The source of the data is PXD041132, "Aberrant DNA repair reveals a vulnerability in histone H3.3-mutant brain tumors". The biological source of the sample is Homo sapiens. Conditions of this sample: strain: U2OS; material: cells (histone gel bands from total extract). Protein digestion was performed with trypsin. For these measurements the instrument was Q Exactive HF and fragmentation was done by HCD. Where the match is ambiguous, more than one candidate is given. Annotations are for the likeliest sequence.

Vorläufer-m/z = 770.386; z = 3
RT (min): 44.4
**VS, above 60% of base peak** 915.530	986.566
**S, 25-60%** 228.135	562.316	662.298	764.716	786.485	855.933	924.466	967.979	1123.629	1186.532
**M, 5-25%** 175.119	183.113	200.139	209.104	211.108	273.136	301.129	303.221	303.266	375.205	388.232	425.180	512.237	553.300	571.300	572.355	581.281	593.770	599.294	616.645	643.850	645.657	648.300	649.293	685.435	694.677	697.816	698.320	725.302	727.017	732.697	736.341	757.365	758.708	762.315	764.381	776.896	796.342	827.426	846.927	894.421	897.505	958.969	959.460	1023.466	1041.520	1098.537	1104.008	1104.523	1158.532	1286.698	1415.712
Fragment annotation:
| m/z | ion |
|---|---|
| 175.119 | y1 |
| 200.139 | a2 |
| 209.104 | int HA |
| 211.108 | b2-NH3 |
| 228.135 | b2 |
| 273.136 | int YH-CO |
| 301.129 | int YH |
| 375.205 | b3 |
| 388.232 | y3 |
| 425.180 | int GTHE |
| 512.237 | b9++ |
| 562.316 | y9++ |
| 571.300 | a5 |
| 572.355 | y4 |
| 581.281 | b5-H2O |
| 593.770 | b10++ |
| 599.294 | b5 |
| 643.850 | y10++ |
| 645.657 | y16+++ |
| 662.298 | b11++ |
| 685.435 | y5 |
| 694.677 | y17+++ |
| 697.816 | b12++ |
| 698.320 | b12++ 13C |
| 732.697 | y18+++ |
| 757.365 | b7 |
| 764.381 | precursor-H2O+++ |
| 764.716 | precursor-NH3+++ |
| 776.896 | y12++ |
| 786.485 | y6 |
| 827.426 | y13++ |
| 846.927 | y14-H2O++ |
| 855.933 | y14++ |
| 894.421 | b8 |
| 915.530 | y7 |
| 924.466 | y15++ |
| 958.969 | y16-H2O++ |
| 959.460 | y16-NH3++ |
| 967.979 | y16++ |
| 986.566 | y8 |
| 1023.466 | b9 |
| 1041.520 | y17++ |
| 1098.537 | y18++ |
| 1123.629 | y9 |
| 1158.532 | a10 |
| 1186.532 | b10 |
| 1286.698 | y10 |
Best hit: LNFSHGTHEYHAETIK[Propionyl]NVR [90%]
Theoretical neutral mass: 2308.1349 Da
Intensity explained: 86%
Backbone bonds with an ion: 17 of 18
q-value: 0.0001
Source protein: Pyruvate kinase PKM (PKM, P14618)
Taxon: Homo sapiens
Measured neutral mass: 2308.136 Da
Residues whose order the peaks leave open: N17-V18